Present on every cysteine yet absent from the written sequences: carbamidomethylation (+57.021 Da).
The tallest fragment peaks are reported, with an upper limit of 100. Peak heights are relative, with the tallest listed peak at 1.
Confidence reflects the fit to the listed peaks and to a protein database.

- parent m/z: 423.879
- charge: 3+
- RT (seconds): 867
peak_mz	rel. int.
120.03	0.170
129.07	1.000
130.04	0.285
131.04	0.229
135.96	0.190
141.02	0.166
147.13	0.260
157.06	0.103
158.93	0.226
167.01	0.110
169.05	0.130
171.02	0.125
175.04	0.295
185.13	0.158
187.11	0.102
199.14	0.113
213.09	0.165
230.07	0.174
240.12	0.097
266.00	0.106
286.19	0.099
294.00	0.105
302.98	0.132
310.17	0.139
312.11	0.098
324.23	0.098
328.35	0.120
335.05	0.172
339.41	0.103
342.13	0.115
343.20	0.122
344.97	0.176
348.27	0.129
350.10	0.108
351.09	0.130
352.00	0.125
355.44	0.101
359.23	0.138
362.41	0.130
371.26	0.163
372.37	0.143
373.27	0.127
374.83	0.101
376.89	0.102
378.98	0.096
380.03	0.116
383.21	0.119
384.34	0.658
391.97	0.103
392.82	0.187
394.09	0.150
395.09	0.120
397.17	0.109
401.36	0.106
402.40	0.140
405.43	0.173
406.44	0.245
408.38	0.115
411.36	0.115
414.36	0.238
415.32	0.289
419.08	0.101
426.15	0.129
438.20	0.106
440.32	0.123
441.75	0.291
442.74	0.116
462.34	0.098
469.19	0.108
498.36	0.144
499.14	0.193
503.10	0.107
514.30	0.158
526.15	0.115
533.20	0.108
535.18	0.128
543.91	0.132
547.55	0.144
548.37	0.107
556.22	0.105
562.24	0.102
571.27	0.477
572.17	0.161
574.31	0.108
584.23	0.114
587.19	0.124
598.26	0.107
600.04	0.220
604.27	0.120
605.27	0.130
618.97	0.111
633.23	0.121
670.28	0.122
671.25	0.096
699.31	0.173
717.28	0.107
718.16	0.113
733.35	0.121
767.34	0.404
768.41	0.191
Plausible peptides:
  ASDNDPVGPNKR [very high]
Mods: none; Elemental formula: C51H84N18O20; Bonds covered: 7 of 11; Protein: Uncharacterized protein (A0A913X7I8); Measured neutral mass: 1268.615 Da
Fragment assignments: 141.02: b2-18 | 157.06: y1-18 | 158.93: b2 | 175.04: y1 | 350.10: b7(2+) | 384.34: y7(2+) | 441.75: y8(2+) | 503.10: b5 | 514.30: y4 | 556.22: y10(2+) | 571.27: y5 | 572.17: y5 13C | 670.28: y6 | 767.34: y7 | 768.41: y7 13C

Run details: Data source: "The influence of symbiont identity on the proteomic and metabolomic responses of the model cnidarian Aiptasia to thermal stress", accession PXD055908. The sample material stems from Exaiptasia diaphana. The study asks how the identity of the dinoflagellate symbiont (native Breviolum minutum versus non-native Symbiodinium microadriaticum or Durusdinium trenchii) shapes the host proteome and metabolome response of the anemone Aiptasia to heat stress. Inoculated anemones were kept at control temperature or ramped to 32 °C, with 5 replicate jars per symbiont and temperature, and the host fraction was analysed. Digestion was done with trypsin. The measurements used Orbitrap Fusion Lumos as the mass spectrometer and HCD for fragmentation. Fragment m/z values are accurate only to about 0.5.